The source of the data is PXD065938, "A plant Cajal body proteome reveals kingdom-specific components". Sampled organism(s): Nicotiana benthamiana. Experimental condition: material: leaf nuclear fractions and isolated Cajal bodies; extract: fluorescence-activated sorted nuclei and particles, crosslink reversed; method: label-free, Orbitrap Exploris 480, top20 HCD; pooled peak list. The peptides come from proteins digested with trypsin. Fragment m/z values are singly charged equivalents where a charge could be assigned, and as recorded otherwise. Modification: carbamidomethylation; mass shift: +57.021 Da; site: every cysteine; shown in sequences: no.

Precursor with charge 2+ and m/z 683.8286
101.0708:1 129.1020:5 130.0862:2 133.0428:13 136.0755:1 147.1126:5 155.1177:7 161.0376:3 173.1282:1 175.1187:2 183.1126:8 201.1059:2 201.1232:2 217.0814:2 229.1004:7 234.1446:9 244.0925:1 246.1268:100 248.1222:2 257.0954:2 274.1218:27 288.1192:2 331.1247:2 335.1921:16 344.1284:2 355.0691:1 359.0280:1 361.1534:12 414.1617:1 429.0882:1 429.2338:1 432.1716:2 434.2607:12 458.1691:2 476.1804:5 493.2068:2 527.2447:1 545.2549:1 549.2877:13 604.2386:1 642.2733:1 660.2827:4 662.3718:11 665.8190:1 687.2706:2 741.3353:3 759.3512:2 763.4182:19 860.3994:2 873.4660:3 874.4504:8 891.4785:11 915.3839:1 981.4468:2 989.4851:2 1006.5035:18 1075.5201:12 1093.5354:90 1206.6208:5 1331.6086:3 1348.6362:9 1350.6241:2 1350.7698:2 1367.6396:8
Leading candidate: CLSDQTLDVTSK
Match confidence: confident
Modified residues: only the fixed ones
Molecular formula: C55H95N15O23S
Calculated monoisotopic mass: 1365.6446 Da
Intensity explained: 84%
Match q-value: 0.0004
Observed mass: 1365.643 Da
Fragment matches:
| m/z | ion |
|---|---|
| 101.0708 | Q immonium |
| 129.1020 | y1-H2O |
| 130.0862 | y1-NH3 |
| 133.0428 | a1 |
| 147.1126 | y1 |
| 173.1282 | internal LS-CO |
| 183.1126 | internal LS-H2O |
| 201.1232 | internal LS |
| 234.1446 | y2 |
| 244.0925 | internal DQ |
| 246.1268 | a2 |
| 274.1218 | b2 |
| 331.1247 | internal SDQ |
| 335.1921 | y3 |
| 361.1534 | b3 |
| 429.2338 | internal TLDV |
| 432.1716 | internal SDQT |
| 434.2607 | y4 |
| 458.1691 | b4-H2O |
| 476.1804 | b4 |
| 549.2877 | y5 |
| 604.2386 | b5 |
| 662.3718 | y6 |
| 687.2706 | b6-H2O |
| 763.4182 | y7 |
| 873.4660 | y8-H2O |
| 874.4504 | y8-NH3 |
| 891.4785 | y8 |
| 915.3839 | b8-H2O |
| 989.4851 | y9-NH3 |
| 1006.5035 | y9 |
| 1075.5201 | y10-H2O |
| 1093.5354 | y10 |
| 1206.6208 | y11 |